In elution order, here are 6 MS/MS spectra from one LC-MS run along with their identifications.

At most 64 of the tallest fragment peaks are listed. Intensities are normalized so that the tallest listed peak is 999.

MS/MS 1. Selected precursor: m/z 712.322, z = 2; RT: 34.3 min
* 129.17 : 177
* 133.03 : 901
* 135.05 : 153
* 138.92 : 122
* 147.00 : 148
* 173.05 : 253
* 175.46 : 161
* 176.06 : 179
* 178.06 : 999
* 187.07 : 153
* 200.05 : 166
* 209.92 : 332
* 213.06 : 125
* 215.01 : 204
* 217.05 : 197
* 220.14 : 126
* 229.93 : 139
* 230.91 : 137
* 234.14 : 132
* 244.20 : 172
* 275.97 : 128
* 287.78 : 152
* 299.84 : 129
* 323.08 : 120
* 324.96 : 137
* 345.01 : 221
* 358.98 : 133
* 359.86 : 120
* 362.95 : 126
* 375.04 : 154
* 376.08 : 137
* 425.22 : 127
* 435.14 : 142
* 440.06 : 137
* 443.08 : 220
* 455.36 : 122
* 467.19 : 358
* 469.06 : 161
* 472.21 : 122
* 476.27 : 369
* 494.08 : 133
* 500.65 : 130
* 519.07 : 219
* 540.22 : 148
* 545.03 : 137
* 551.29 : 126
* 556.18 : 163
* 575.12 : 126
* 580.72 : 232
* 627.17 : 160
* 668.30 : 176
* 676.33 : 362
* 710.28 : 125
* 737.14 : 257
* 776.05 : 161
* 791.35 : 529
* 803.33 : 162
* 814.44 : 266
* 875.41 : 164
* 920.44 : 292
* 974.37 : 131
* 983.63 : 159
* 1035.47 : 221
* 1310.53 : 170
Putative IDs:
1) LDC[Carbamidomethyl]DEDTVSTIR 90%
Peak assignments:
* 129.17 : 177 (none)
* 133.03 : 901 (none)
* 135.05 : 153 (none)
* 138.92 : 122 (none)
* 147.00 : 148 (none)
* 173.05 : 253 (none)
* 175.46 : 161 (none)
* 176.06 : 179 (none)
* 178.06 : 999 (none)
* 187.07 : 153 (none)
* 200.05 : 166 (none)
* 209.92 : 332 (none)
* 213.06 : 125 (none)
* 215.01 : 204 (none)
* 217.05 : 197 (none)
* 220.14 : 126 (none)
* 229.93 : 139 (none)
* 230.91 : 137 (none)
* 234.14 : 132 (none)
* 244.20 : 172 (none)
* 275.97 : 128 (none)
* 287.78 : 152 (none)
* 299.84 : 129 (none)
* 323.08 : 120 (none)
* 324.96 : 137 (none)
* 345.01 : 221 (none)
* 358.98 : 133 (none)
* 359.86 : 120 (none)
* 362.95 : 126 (none)
* 375.04 : 154 (none)
* 376.08 : 137 (none)
* 425.22 : 127 (none)
* 435.14 : 142 (none)
* 440.06 : 137 (none)
* 443.08 : 220 (none)
* 455.36 : 122 (none)
* 467.19 : 358 (none)
* 469.06 : 161 (none)
* 472.21 : 122 (none)
* 476.27 : 369 (y4)
* 494.08 : 133 (none)
* 500.65 : 130 (none)
* 519.07 : 219 (none)
* 540.22 : 148 (none)
* 545.03 : 137 (none)
* 551.29 : 126 (none)
* 556.18 : 163 (none)
* 575.12 : 126 (none)
* 580.72 : 232 (none)
* 627.17 : 160 (none)
* 668.30 : 176 (none)
* 676.33 : 362 (y6)
* 710.28 : 125 (none)
* 737.14 : 257 (none)
* 776.05 : 161 (none)
* 791.35 : 529 (y7)
* 803.33 : 162 (none)
* 814.44 : 266 (none)
* 875.41 : 164 (none)
* 920.44 : 292 (y8)
* 974.37 : 131 (none)
* 983.63 : 159 (none)
* 1035.47 : 221 (y9)
* 1310.53 : 170 (y11)

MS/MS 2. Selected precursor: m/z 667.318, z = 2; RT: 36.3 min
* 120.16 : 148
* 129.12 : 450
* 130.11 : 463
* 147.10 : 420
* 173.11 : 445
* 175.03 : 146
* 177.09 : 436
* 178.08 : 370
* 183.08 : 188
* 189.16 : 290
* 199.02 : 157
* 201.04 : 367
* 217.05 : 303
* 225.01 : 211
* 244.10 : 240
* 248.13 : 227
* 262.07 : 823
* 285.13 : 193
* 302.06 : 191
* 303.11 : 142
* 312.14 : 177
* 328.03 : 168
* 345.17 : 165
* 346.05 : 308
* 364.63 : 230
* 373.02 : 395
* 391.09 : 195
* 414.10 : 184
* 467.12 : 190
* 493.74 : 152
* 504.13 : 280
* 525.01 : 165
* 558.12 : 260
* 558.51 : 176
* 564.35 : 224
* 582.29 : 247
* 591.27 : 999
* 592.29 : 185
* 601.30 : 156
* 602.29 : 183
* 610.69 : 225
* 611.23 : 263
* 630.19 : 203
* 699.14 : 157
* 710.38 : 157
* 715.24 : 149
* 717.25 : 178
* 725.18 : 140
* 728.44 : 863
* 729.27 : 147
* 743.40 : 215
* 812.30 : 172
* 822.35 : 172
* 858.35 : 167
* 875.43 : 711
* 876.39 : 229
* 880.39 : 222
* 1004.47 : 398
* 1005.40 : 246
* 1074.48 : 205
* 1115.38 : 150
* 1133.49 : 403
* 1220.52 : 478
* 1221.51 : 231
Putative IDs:
1) LSQ[Deamidated]EFHSLEDK 99%
Peak assignments:
* 120.16 : 148 (Imm-F)
* 129.12 : 450 (y1-H2O)
* 130.11 : 463 (y1-NH3)
* 147.10 : 420 (y1)
* 173.11 : 445 (a2)
* 175.03 : 146 (none)
* 177.09 : 436 (none)
* 178.08 : 370 (none)
* 183.08 : 188 (b2-H2O)
* 189.16 : 290 (none)
* 199.02 : 157 (none)
* 201.04 : 367 (b2)
* 217.05 : 303 (none)
* 225.01 : 211 (none)
* 244.10 : 240 (y2-H2O)
* 248.13 : 227 (none)
* 262.07 : 823 (y2)
* 285.13 : 193 (none)
* 302.06 : 191 (a3)
* 303.11 : 142 (none)
* 312.14 : 177 (b3-H2O)
* 328.03 : 168 (none)
* 345.17 : 165 (none)
* 346.05 : 308 (none)
* 364.63 : 230 (y6 2+)
* 373.02 : 395 (none)
* 391.09 : 195 (y3)
* 414.10 : 184 (none)
* 467.12 : 190 (none)
* 493.74 : 152 (none)
* 504.13 : 280 (y4)
* 525.01 : 165 (none)
* 558.12 : 260 (none)
* 558.51 : 176 (none)
* 564.35 : 224 (none)
* 582.29 : 247 (none)
* 591.27 : 999 (y5)
* 592.29 : 185 (y5 isotope)
* 601.30 : 156 (none)
* 602.29 : 183 (none)
* 610.69 : 225 (y10 2+)
* 611.23 : 263 (none)
* 630.19 : 203 (none)
* 699.14 : 157 (none)
* 710.38 : 157 (none)
* 715.24 : 149 (none)
* 717.25 : 178 (none)
* 725.18 : 140 (none)
* 728.44 : 863 (y6)
* 729.27 : 147 (y6 isotope)
* 743.40 : 215 (b6)
* 812.30 : 172 (b7-H2O)
* 822.35 : 172 (none)
* 858.35 : 167 (y7-NH3)
* 875.43 : 711 (y7)
* 876.39 : 229 (y7 isotope)
* 880.39 : 222 (none)
* 1004.47 : 398 (y8)
* 1005.40 : 246 (y8 isotope)
* 1074.48 : 205 (none)
* 1115.38 : 150 (none)
* 1133.49 : 403 (y9)
* 1220.52 : 478 (y10)
* 1221.51 : 231 (y10 isotope)

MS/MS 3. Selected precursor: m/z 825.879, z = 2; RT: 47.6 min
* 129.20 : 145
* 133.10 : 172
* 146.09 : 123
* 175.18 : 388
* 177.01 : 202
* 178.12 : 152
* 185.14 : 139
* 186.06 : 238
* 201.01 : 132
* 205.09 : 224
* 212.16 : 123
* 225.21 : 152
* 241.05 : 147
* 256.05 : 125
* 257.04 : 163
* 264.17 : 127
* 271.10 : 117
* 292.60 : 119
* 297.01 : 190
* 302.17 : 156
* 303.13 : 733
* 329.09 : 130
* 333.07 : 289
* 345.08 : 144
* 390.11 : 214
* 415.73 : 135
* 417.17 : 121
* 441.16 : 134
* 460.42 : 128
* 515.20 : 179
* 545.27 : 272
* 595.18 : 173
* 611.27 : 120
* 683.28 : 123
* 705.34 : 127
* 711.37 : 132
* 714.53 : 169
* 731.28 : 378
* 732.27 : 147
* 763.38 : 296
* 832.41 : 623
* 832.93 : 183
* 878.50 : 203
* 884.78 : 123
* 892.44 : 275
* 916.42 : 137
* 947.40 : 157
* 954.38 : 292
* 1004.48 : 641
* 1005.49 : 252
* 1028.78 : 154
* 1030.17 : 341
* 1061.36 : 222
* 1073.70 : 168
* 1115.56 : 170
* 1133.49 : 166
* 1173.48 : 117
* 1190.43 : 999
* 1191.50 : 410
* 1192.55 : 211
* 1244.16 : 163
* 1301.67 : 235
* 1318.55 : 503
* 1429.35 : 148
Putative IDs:
1) FGQQGEGDTWEQLR 99%
Peak assignments:
* 129.20 : 145 (none)
* 133.10 : 172 (none)
* 146.09 : 123 (none)
* 175.18 : 388 (y1)
* 177.01 : 202 (a2)
* 178.12 : 152 (none)
* 185.14 : 139 (none)
* 186.06 : 238 (none)
* 201.01 : 132 (none)
* 205.09 : 224 (b2)
* 212.16 : 123 (none)
* 225.21 : 152 (none)
* 241.05 : 147 (none)
* 256.05 : 125 (none)
* 257.04 : 163 (none)
* 264.17 : 127 (none)
* 271.10 : 117 (y2-NH3)
* 292.60 : 119 (none)
* 297.01 : 190 (none)
* 302.17 : 156 (none)
* 303.13 : 733 (none)
* 329.09 : 130 (none)
* 333.07 : 289 (b3)
* 345.08 : 144 (none)
* 390.11 : 214 (none)
* 415.73 : 135 (none)
* 417.17 : 121 (none)
* 441.16 : 134 (none)
* 460.42 : 128 (none)
* 515.20 : 179 (none)
* 545.27 : 272 (y4)
* 595.18 : 173 (none)
* 611.27 : 120 (none)
* 683.28 : 123 (none)
* 705.34 : 127 (none)
* 711.37 : 132 (none)
* 714.53 : 169 (none)
* 731.28 : 378 (y5)
* 732.27 : 147 (y5 isotope)
* 763.38 : 296 (none)
* 832.41 : 623 (y6)
* 832.93 : 183 (none)
* 878.50 : 203 (none)
* 884.78 : 123 (none)
* 892.44 : 275 (none)
* 916.42 : 137 (none)
* 947.40 : 157 (y7)
* 954.38 : 292 (none)
* 1004.48 : 641 (y8)
* 1005.49 : 252 (y8 isotope)
* 1028.78 : 154 (none)
* 1030.17 : 341 (none)
* 1061.36 : 222 (none)
* 1073.70 : 168 (none)
* 1115.56 : 170 (none)
* 1133.49 : 166 (y9)
* 1173.48 : 117 (y10-NH3)
* 1190.43 : 999 (y10)
* 1191.50 : 410 (y10 isotope)
* 1192.55 : 211 (none)
* 1244.16 : 163 (none)
* 1301.67 : 235 (none)
* 1318.55 : 503 (y11)
* 1429.35 : 148 (none)

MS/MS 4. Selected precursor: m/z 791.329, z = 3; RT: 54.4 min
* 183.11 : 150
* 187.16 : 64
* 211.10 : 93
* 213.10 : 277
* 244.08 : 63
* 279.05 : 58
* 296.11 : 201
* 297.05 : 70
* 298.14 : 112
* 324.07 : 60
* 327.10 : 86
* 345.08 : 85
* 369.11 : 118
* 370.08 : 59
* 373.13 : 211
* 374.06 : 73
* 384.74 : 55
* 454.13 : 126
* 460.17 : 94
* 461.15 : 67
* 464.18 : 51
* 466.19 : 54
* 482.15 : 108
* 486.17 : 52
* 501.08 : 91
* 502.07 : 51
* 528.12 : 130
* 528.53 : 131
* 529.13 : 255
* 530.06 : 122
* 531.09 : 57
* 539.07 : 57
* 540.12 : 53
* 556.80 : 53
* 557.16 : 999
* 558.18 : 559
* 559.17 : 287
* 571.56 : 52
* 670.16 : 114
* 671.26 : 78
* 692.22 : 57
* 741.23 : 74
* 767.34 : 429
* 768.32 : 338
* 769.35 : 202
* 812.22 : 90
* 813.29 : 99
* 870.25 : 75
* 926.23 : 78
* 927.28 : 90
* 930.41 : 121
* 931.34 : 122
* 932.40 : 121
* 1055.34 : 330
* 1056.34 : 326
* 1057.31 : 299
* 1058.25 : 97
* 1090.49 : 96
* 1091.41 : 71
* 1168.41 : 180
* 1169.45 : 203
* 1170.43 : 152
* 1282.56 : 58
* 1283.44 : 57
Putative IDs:
1) AC[Carbamidomethyl]HC[Carbamidomethyl]PDAGGELIC[Carbamidomethyl]YQLPGC[Carbamidomethyl]HG 99%
Peak assignments:
* 183.11 : 150 (none)
* 187.16 : 64 (y3 2+)
* 211.10 : 93 (none)
* 213.10 : 277 (y2)
* 244.08 : 63 (none)
* 279.05 : 58 (none)
* 296.11 : 201 (none)
* 297.05 : 70 (none)
* 298.14 : 112 (none)
* 324.07 : 60 (none)
* 327.10 : 86 (none)
* 345.08 : 85 (none)
* 369.11 : 118 (b3)
* 370.08 : 59 (none)
* 373.13 : 211 (y3)
* 374.06 : 73 (y3 isotope)
* 384.74 : 55 (y7 2+)
* 454.13 : 126 (none)
* 460.17 : 94 (none)
* 461.15 : 67 (none)
* 464.18 : 51 (none)
* 466.19 : 54 (y8 2+)
* 482.15 : 108 (none)
* 486.17 : 52 (none)
* 501.08 : 91 (none)
* 502.07 : 51 (none)
* 528.12 : 130 (none)
* 528.53 : 131 (b10 2+)
* 529.13 : 255 (b4)
* 530.06 : 122 (b4 isotope)
* 531.09 : 57 (none)
* 539.07 : 57 (none)
* 540.12 : 53 (none)
* 556.80 : 53 (none)
* 557.16 : 999 (none)
* 558.18 : 559 (none)
* 559.17 : 287 (none)
* 571.56 : 52 (none)
* 670.16 : 114 (none)
* 671.26 : 78 (none)
* 692.22 : 57 (none)
* 741.23 : 74 (b6)
* 767.34 : 429 (none)
* 768.32 : 338 (y7)
* 769.35 : 202 (y7 isotope)
* 812.22 : 90 (b7)
* 813.29 : 99 (none)
* 870.25 : 75 (none)
* 926.23 : 78 (b9)
* 927.28 : 90 (none)
* 930.41 : 121 (none)
* 931.34 : 122 (y8)
* 932.40 : 121 (none)
* 1055.34 : 330 (b10)
* 1056.34 : 326 (none)
* 1057.31 : 299 (none)
* 1058.25 : 97 (none)
* 1090.49 : 96 (none)
* 1091.41 : 71 (none)
* 1168.41 : 180 (b11)
* 1169.45 : 203 (none)
* 1170.43 : 152 (none)
* 1282.56 : 58 (none)
* 1283.44 : 57 (none)

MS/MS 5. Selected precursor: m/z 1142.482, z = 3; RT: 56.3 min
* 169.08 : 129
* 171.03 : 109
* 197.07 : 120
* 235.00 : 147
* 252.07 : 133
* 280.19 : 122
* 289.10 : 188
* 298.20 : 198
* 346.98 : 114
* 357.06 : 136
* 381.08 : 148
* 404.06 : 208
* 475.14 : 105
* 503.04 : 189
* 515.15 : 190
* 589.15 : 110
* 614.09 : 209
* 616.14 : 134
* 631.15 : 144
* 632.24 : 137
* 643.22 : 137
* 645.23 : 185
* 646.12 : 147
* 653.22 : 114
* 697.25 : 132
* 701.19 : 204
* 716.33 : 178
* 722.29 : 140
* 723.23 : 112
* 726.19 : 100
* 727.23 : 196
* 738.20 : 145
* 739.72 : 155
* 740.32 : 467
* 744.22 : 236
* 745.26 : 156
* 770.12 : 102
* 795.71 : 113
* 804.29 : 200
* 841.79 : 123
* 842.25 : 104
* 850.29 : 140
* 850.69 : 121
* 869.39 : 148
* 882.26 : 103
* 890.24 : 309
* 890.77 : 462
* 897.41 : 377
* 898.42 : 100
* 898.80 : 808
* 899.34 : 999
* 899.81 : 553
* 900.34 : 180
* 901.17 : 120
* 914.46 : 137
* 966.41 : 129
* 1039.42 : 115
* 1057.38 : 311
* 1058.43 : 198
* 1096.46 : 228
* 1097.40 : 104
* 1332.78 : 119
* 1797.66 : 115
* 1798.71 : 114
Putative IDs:
1) IQC[Carbamidomethyl]QDVLEC[Carbamidomethyl]ADPVTPPGEC[Carbamidomethyl]C[Carbamidomethyl]PVC[Carbamidomethyl]PHTTGGGN 90%
Peak assignments:
* 169.08 : 129 (none)
* 171.03 : 109 (none)
* 197.07 : 120 (none)
* 235.00 : 147 (none)
* 252.07 : 133 (none)
* 280.19 : 122 (none)
* 289.10 : 188 (none)
* 298.20 : 198 (none)
* 346.98 : 114 (none)
* 357.06 : 136 (none)
* 381.08 : 148 (none)
* 404.06 : 208 (none)
* 475.14 : 105 (none)
* 503.04 : 189 (none)
* 515.15 : 190 (none)
* 589.15 : 110 (none)
* 614.09 : 209 (none)
* 616.14 : 134 (none)
* 631.15 : 144 (none)
* 632.24 : 137 (none)
* 643.22 : 137 (y7)
* 645.23 : 185 (b5)
* 646.12 : 147 (none)
* 653.22 : 114 (none)
* 697.25 : 132 (none)
* 701.19 : 204 (none)
* 716.33 : 178 (a6)
* 722.29 : 140 (y8-H2O)
* 723.23 : 112 (none)
* 726.19 : 100 (none)
* 727.23 : 196 (b6-NH3)
* 738.20 : 145 (none)
* 739.72 : 155 (none)
* 740.32 : 467 (y8)
* 744.22 : 236 (b6)
* 745.26 : 156 (none)
* 770.12 : 102 (none)
* 795.71 : 113 (none)
* 804.29 : 200 (none)
* 841.79 : 123 (none)
* 842.25 : 104 (none)
* 850.29 : 140 (y16 2+)
* 850.69 : 121 (none)
* 869.39 : 148 (none)
* 882.26 : 103 (y9-H2O)
* 890.24 : 309 (none)
* 890.77 : 462 (none)
* 897.41 : 377 (none)
* 898.42 : 100 (none)
* 898.80 : 808 (none)
* 899.34 : 999 (y17 2+)
* 899.81 : 553 (none)
* 900.34 : 180 (y9)
* 901.17 : 120 (y9 isotope)
* 914.46 : 137 (none)
* 966.41 : 129 (none)
* 1039.42 : 115 (none)
* 1057.38 : 311 (none)
* 1058.43 : 198 (none)
* 1096.46 : 228 (y11)
* 1097.40 : 104 (y11 isotope)
* 1332.78 : 119 (none)
* 1797.66 : 115 (none)
* 1798.71 : 114 (none)

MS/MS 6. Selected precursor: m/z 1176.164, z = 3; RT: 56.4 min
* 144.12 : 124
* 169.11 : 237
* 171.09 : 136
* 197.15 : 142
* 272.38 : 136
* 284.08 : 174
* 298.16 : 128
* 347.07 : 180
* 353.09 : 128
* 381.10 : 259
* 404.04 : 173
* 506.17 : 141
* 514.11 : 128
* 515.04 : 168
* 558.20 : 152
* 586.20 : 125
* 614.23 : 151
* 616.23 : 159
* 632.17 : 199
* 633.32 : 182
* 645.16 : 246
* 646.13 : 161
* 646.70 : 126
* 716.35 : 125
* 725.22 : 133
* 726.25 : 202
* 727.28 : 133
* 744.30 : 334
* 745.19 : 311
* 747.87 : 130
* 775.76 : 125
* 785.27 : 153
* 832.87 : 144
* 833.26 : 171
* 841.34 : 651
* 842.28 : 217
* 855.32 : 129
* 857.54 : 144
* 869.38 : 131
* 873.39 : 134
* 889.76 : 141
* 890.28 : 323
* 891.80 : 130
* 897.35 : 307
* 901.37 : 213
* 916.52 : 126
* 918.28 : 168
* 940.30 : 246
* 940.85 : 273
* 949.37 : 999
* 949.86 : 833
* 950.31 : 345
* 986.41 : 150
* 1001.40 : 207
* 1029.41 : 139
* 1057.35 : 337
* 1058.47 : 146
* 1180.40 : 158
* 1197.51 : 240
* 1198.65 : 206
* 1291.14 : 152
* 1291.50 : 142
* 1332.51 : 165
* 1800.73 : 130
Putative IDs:
1) IQC[Carbamidomethyl]QDVLEC[Carbamidomethyl]ADPVTPPGEC[Carbamidomethyl]C[Carbamidomethyl]PVC[Carbamidomethyl]PHTTGGGNT 90%
Peak assignments:
* 144.12 : 124 (none)
* 169.11 : 237 (none)
* 171.09 : 136 (none)
* 197.15 : 142 (none)
* 272.38 : 136 (none)
* 284.08 : 174 (none)
* 298.16 : 128 (none)
* 347.07 : 180 (none)
* 353.09 : 128 (none)
* 381.10 : 259 (none)
* 404.04 : 173 (none)
* 506.17 : 141 (y6)
* 514.11 : 128 (none)
* 515.04 : 168 (none)
* 558.20 : 152 (none)
* 586.20 : 125 (none)
* 614.23 : 151 (none)
* 616.23 : 159 (none)
* 632.17 : 199 (none)
* 633.32 : 182 (none)
* 645.16 : 246 (b5)
* 646.13 : 161 (none)
* 646.70 : 126 (none)
* 716.35 : 125 (a6)
* 725.22 : 133 (none)
* 726.25 : 202 (b6-H2O or y8-H2O)
* 727.28 : 133 (none)
* 744.30 : 334 (y8 or b6)
* 745.19 : 311 (none)
* 747.87 : 130 (none)
* 775.76 : 125 (none)
* 785.27 : 153 (none)
* 832.87 : 144 (none)
* 833.26 : 171 (none)
* 841.34 : 651 (y9)
* 842.28 : 217 (y9 isotope)
* 855.32 : 129 (none)
* 857.54 : 144 (b7)
* 869.38 : 131 (none)
* 873.39 : 134 (none)
* 889.76 : 141 (none)
* 890.28 : 323 (none)
* 891.80 : 130 (y17-H2O 2+)
* 897.35 : 307 (none)
* 901.37 : 213 (none)
* 916.52 : 126 (none)
* 918.28 : 168 (none)
* 940.30 : 246 (none)
* 940.85 : 273 (none)
* 949.37 : 999 (y18 2+)
* 949.86 : 833 (none)
* 950.31 : 345 (none)
* 986.41 : 150 (b8)
* 1001.40 : 207 (y10)
* 1029.41 : 139 (none)
* 1057.35 : 337 (none)
* 1058.47 : 146 (none)
* 1180.40 : 158 (y12-NH3)
* 1197.51 : 240 (y12)
* 1198.65 : 206 (y12 isotope)
* 1291.14 : 152 (none)
* 1291.50 : 142 (none)
* 1332.51 : 165 (b11)
* 1800.73 : 130 (y17)

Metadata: The digest was prepared with trypsin. Dissociation method: HCD. The fragment scans are low resolution (about ±0.5 m/z).